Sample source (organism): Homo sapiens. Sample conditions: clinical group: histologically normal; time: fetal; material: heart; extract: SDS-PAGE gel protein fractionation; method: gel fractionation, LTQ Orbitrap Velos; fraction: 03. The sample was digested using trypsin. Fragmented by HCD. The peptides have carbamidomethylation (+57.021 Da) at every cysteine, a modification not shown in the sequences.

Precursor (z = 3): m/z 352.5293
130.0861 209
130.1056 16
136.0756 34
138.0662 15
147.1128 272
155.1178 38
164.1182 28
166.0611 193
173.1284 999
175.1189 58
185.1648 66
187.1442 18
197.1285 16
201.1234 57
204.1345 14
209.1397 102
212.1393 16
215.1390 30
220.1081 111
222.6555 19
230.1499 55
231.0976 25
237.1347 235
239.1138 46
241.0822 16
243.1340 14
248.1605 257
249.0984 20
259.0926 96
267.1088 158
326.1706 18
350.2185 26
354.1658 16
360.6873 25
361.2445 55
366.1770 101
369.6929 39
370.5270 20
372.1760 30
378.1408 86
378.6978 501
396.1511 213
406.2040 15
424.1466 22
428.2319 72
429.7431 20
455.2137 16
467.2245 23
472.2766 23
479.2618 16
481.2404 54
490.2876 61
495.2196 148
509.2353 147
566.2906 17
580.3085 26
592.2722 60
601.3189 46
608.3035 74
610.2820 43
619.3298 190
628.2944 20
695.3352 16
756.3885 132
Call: SIVHEEITK [0.99]
Elemental formula: C46H78N12O16 | Calculated mass: 1054.5659 Da | Explained intensity: 80% | Order taken from the database: S1-I2
Fragment ions: 147.11 = y1, 248.16 = y2, 361.24 = y3, 490.29 = y4, 619.33 = y5, 756.39 = y6, 378.70 = y6(2+), 428.23 = y7(2+), 201.12 = b2, 566.29 = b5, 695.34 = b6, 130.09 = y1-NH3, 230.15 = y2-H2O, 472.28 = y4-H2O, 237.13 = y4-NH3(2+), 601.32 = y5-H2O, 369.69 = y6-H2O(2+), 173.13 = a2, 187.14 = internal-IT-CO, 197.13 = internal-IT-H2O, 215.14 = internal-IT, 231.10 = internal-EE-CO, 239.11 = internal-HE-CO, 241.08 = internal-EE-H2O, 243.13 = internal-EI, 249.10 = internal-HE-H2O, 259.09 = internal-EE, 267.11 = internal-HE, 350.22 = internal-IVH, 354.17 = internal-EEI-H2O, 366.18 = internal-VHE, 372.18 = internal-EEI, 378.14 = internal-HEE-H2O, 396.15 = internal-HEE, 479.26 = internal-IVHE, 495.22 = internal-VHEE, 509.24 = internal-HEEI